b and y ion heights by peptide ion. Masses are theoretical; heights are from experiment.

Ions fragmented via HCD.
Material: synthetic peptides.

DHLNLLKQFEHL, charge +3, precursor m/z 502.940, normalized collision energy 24
m/z 132.10; int 549; ann y1
m/z 253.09; int 533; ann b2
m/z 269.16; int 191; ann y2
m/z 337.17; int 107; ann y5++
m/z 366.18; int 117; ann b3
m/z 401.22; int 153; ann y6++
m/z 480.22; int 77; ann b4
m/z 481.77; int 123; ann b8++
m/z 545.27; int 136; ann y4
m/z 555.31; int 68; ann b9++
m/z 571.32; int 280; ann y9++
m/z 593.30; int 423; ann b5
m/z 619.83; int 223; ann b10++
m/z 627.86; int 1000; ann y10++
m/z 673.33; int 327; ann y5
m/z 688.36; int 452; ann b11++
m/z 706.39; int 377; ann b6
m/z 801.43; int 262; ann y6
m/z 834.48; int 69; ann b7

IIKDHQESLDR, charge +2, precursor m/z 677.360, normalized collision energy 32
m/z 175.12; int 334; ann y1
m/z 442.71; int 107; ann y7++
m/z 470.30; int 76; ann b4
m/z 490.26; int 82; ann y4
m/z 500.23; int 171; ann y8++
m/z 564.28; int 1000; ann y9++
m/z 619.30; int 179; ann y5
m/z 620.82; int 371; ann y10++
m/z 747.36; int 225; ann y6
m/z 884.42; int 556; ann y7
m/z 999.45; int 664; ann y8
m/z 1127.54; int 469; ann y9

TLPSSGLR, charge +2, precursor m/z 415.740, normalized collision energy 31
m/z 175.12; int 146; ann y1
m/z 215.14; int 152; ann b2
m/z 308.67; int 779; ann y6++
m/z 345.22; int 19; ann y3
m/z 432.26; int 163; ann y4
m/z 519.29; int 366; ann y5
m/z 616.34; int 1000; ann y6

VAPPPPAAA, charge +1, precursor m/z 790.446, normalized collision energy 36
m/z 161.09; int 16; ann y2
m/z 171.11; int 12; ann b2
m/z 232.13; int 14; ann y3
m/z 268.17; int 24; ann b3
m/z 329.18; int 258; ann y4
m/z 365.22; int 41; ann b4
m/z 426.23; int 1000; ann y5
m/z 462.27; int 15; ann b5
m/z 523.29; int 602; ann y6
m/z 620.34; int 388; ann y7

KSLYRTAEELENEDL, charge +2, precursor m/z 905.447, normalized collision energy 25
m/z 247.13; int 34; ann y2
m/z 490.21; int 93; ann y4
m/z 539.78; int 35; ann b9++
m/z 596.32; int 68; ann b10++
m/z 619.26; int 56; ann y5
m/z 660.84; int 122; ann b11++
m/z 717.86; int 242; ann b12++
m/z 732.34; int 51; ann y6
m/z 749.43; int 26; ann b6
m/z 782.39; int 687; ann b13++
m/z 820.47; int 60; ann b7
m/z 839.90; int 1000; ann b14++
m/z 949.51; int 118; ann b8
m/z 1078.55; int 91; ann b9
m/z 1191.64; int 141; ann b10
m/z 1320.68; int 117; ann b11

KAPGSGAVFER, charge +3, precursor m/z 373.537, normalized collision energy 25
m/z 175.12; int 99; ann y1
m/z 200.14; int 8; ann b2
m/z 221.13; int 1; ann b5++
m/z 226.12; int 90; ann y3++
m/z 249.64; int 15; ann b6++
m/z 275.65; int 83; ann y4++
m/z 285.16; int 36; ann b7++
m/z 297.19; int 1; ann b3
m/z 304.16; int 150; ann y2
m/z 311.17; int 4; ann y5++
m/z 334.69; int 4; ann b8++
m/z 339.68; int 3; ann y6++
m/z 354.21; int 13; ann b4
m/z 441.25; int 9; ann b5
m/z 451.23; int 1000; ann y3
m/z 460.24; int 14; ann y9++
m/z 498.27; int 250; ann b6
m/z 550.30; int 356; ann y4
m/z 569.30; int 428; ann b7
m/z 621.34; int 40; ann y5
m/z 668.37; int 53; ann b8
m/z 678.36; int 27; ann y6
m/z 765.39; int 4; ann y7
m/z 822.41; int 6; ann y8

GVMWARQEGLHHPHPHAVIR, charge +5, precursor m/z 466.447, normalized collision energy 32
m/z 157.10; int 260; ann b2
m/z 175.12; int 428; ann y1
m/z 288.20; int 154; ann y2
m/z 298.19; int 510; ann y5++
m/z 346.71; int 1000; ann y6++
m/z 387.27; int 216; ann y3
m/z 400.89; int 57; ann y10+++
m/z 415.24; int 185; ann y7++
m/z 457.59; int 54; ann y12+++
m/z 458.31; int 701; ann y4
m/z 463.77; int 342; ann y8++
m/z 532.30; int 191; ann y9++
m/z 595.37; int 287; ann y5
m/z 619.00; int 345; ann y16+++
m/z 624.31; int 122; ann b16+++
m/z 681.03; int 617; ann y17+++
m/z 692.42; int 958; ann y6
m/z 829.48; int 89; ann y7
m/z 926.53; int 346; ann y8

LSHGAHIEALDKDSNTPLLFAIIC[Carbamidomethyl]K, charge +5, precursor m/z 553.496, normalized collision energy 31
m/z 147.11; int 225; ann y1
m/z 201.12; int 130; ann b2
m/z 267.16; int 77; ann y4++
m/z 302.68; int 58; ann y5++
m/z 307.14; int 860; ann y2
m/z 376.21; int 107; ann y6++
m/z 420.23; int 888; ann y3
m/z 423.22; int 162; ann b8++
m/z 458.74; int 160; ann b9++
m/z 515.28; int 105; ann b10++
m/z 533.31; int 834; ann y4
m/z 563.94; int 214; ann b16+++
m/z 572.79; int 85; ann b11++
m/z 596.30; int 599; ann b17+++
m/z 604.35; int 1000; ann y5
m/z 633.99; int 274; ann b18+++
m/z 671.68; int 114; ann b19+++
m/z 716.38; int 74; ann b7
m/z 744.39; int 70; ann b21+++
m/z 751.42; int 536; ann y6
m/z 845.41; int 394; ann b16++
m/z 845.43; int 394; ann b8
m/z 950.48; int 439; ann b18++
m/z 1007.02; int 105; ann b19++

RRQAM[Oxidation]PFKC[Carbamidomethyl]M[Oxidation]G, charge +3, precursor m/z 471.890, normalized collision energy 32
m/z 157.11; int 59; ann b2++
m/z 221.14; int 53; ann b3++
m/z 223.07; int 291; ann y2
m/z 256.66; int 63; ann b4++
m/z 313.21; int 41; ann b2
m/z 330.17; int 175; ann b5++
m/z 378.16; int 78; ann y6++
m/z 383.11; int 245; ann y3
m/z 452.23; int 497; ann b7++
m/z 511.20; int 101; ann y4
m/z 512.31; int 57; ann b4
m/z 516.28; int 1000; ann b8++
m/z 596.30; int 71; ann b9++
m/z 658.27; int 32; ann y5
m/z 755.32; int 190; ann y6

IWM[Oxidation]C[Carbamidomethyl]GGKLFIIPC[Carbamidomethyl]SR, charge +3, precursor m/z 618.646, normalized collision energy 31
m/z 175.12; int 127; ann y1
m/z 260.12; int 131; ann y4++
m/z 300.17; int 122; ann b2
m/z 422.18; int 27; ann y3
m/z 447.21; int 20; ann b3
m/z 481.73; int 27; ann b8++
m/z 519.23; int 1000; ann y4
m/z 555.27; int 100; ann b9++
m/z 611.81; int 29; ann b10++
m/z 624.35; int 25; ann y11++
m/z 632.32; int 305; ann y5
m/z 704.37; int 194; ann y12++
m/z 745.40; int 194; ann y6
m/z 777.88; int 347; ann y13++
m/z 849.37; int 33; ann b7
m/z 870.92; int 99; ann y14++
m/z 892.47; int 162; ann y7
m/z 962.46; int 34; ann b8
m/z 1005.55; int 79; ann y8
m/z 1109.53; int 93; ann b9
m/z 1222.61; int 89; ann b10